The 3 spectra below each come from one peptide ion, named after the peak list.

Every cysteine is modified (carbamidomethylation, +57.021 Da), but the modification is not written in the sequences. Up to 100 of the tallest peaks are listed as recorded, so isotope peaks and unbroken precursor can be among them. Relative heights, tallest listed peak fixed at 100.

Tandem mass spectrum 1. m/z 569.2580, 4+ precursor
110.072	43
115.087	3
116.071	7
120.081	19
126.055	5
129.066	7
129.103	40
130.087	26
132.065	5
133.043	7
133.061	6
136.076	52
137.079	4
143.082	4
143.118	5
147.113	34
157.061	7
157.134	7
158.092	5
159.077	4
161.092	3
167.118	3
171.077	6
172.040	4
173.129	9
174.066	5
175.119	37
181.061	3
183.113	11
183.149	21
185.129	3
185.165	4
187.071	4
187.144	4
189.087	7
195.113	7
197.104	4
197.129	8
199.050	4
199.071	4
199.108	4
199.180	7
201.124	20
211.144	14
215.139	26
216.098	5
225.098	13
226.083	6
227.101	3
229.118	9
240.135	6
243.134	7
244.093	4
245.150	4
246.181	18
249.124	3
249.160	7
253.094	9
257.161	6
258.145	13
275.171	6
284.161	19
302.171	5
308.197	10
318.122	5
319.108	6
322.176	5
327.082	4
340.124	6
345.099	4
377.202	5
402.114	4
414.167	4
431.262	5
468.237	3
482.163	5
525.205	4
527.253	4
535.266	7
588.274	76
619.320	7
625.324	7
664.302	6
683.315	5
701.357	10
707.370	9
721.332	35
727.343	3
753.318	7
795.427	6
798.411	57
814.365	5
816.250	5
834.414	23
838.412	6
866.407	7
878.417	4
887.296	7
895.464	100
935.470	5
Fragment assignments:
imm(Y) 136.076
imm(H) 110.072
y1-H2O 129.103
y1 147.113
y1-NH3 130.087
a2 201.124
y2 246.181
b2 229.118
imm(C(cam)) 133.043
b8 866.407
a8 838.412
y7 814.365
imm(Y) isotope 137.079
y6 727.343
Peptide: LDISHDGQYIASCSHDNDVK, probability 0.90
Precursor mass error: +0.4 ppm; Share of listed intensity explained: 24%

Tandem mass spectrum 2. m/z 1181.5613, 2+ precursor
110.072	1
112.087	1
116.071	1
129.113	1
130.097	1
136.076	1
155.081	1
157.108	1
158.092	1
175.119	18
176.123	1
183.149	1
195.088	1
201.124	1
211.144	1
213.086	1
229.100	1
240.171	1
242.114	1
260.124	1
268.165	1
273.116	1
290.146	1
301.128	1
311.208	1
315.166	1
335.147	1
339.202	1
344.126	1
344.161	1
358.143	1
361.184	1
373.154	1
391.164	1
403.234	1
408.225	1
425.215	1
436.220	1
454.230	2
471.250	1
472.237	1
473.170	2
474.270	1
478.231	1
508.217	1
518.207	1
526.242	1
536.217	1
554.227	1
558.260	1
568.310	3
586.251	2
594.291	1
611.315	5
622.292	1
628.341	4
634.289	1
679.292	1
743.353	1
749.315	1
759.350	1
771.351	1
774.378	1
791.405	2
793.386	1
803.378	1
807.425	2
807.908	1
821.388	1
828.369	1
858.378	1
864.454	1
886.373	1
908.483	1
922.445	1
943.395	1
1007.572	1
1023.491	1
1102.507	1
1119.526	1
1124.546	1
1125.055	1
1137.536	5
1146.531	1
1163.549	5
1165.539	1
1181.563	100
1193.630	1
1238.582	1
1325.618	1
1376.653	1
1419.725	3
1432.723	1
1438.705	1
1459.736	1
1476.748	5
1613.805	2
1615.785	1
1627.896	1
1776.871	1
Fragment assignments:
precursor++ 1181.563
y1 175.119
y13 1476.748
y12 1419.725
y7 807.425
b4 473.170
b5 586.251
y14 1613.805
y8 908.483
imm(H) 110.072
int(PME) 358.143
int(ATS-H2O) 242.114
b6 749.315
y10 1193.630
y1-NH3 158.092
imm(Y) 136.076
imm(R-NH3) 112.087
y1 isotope 176.123
y15 1776.871
int(PMELYH) 771.351
int(ATS) 260.124
b7 886.373
a7 858.378
b8 943.395
a5 558.260
y1-H2O 157.108
y13-NH3 1459.736
b2 213.086
int(PMELY) 634.289
imm(R) 129.113
b3 344.126
y3 425.215
Peptide: DPMELYHGPEWVTPLATSYR, probability 0.99
Precursor mass error: -0.8 ppm; Share of listed intensity explained: 71%

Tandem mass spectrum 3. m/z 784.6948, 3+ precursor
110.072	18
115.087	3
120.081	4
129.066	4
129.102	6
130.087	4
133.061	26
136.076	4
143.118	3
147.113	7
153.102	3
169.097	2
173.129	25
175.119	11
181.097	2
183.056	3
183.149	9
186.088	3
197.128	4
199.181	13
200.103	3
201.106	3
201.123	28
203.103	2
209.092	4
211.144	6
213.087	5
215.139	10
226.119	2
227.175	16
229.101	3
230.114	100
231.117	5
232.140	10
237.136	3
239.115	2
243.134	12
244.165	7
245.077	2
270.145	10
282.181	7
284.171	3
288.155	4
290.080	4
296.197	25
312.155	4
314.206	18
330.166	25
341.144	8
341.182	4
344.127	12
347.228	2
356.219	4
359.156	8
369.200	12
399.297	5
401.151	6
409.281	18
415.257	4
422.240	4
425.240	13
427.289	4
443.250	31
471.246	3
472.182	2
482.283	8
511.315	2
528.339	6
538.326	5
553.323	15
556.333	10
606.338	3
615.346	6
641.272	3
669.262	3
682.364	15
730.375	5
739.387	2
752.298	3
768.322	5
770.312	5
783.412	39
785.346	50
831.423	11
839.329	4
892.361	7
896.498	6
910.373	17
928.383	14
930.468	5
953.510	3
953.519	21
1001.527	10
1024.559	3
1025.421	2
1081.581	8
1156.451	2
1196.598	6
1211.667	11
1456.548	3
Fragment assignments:
y9 953.519
imm(H) 110.072
b8-H2O 910.373
y5 553.323
y6 682.364
b8 928.383
y3 369.200
int(PMD) 344.127
y1 175.119
y2 232.140
y11 1081.581
y4 482.283
int(PMDG) 401.151
y8 896.498
y12 1196.598
b6 770.312
b7-H2O 839.329
b2 290.080
b5 669.262
a5 641.272
b6-H2O 752.298
int(GAG) 186.088
y10 1024.559
b9 1025.421
int(PMDGA) 472.182
Peptide: ECLEHTSAPMDGAGLTEALHGR, probability 0.99
Precursor mass error: -0.4 ppm; Share of listed intensity explained: 22%

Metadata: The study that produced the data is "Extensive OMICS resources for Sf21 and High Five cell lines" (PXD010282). Species in the dataset: Spodoptera frugiperda and Trichoplusia ni. Proteins were subjected to digestion with trypsin. Peaks come from MaxQuant's processed lists, in which most multiply charged fragments are given as 1+.